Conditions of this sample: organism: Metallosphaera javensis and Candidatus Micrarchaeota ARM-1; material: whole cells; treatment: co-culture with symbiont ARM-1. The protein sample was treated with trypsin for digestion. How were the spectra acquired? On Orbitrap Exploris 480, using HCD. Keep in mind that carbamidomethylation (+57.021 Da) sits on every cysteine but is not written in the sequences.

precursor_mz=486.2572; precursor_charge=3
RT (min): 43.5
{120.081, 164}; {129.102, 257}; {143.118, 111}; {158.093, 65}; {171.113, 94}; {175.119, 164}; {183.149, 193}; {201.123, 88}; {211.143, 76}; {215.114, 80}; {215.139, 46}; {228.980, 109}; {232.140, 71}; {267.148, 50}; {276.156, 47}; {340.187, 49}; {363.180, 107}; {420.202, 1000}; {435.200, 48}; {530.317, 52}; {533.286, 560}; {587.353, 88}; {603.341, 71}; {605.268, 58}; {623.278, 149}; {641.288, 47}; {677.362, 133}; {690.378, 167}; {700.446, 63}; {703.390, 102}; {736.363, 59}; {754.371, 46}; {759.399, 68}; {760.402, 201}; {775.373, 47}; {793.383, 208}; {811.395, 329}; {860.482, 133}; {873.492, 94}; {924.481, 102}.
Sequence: EVSHSTLGILGMGR
ID confidence: firm, 99%
Molecular formula: C61H105N19O20S; Theoretical neutral mass: 1455.7504 Da; Precursor error: -0.4 ppm; Matched intensity: 63%; Bond coverage: 8 of 13; Observed mass: 1455.750 Da; Stretches of unproven order: E1-T6
Peak annotations: y1+ at 175.119; y2+ at 232.140; y3+ at 363.180; y4+ at 420.202; y5+ at 533.286; y5++ at 267.148; y7+ at 703.390; b6+ at 641.288; b7+ at 754.371; b8+ at 811.395; b9+ at 924.481; y1-NH3+ at 158.093; y2-NH3+ at 215.114; b4-H2O+ at 435.200; b6-H2O+ at 623.278; b7-H2O+ at 736.363; b8-H2O+ at 793.383; a2+ at 201.123; internal LG-CO at 143.118; internal LG at 171.113; internal TL at 215.139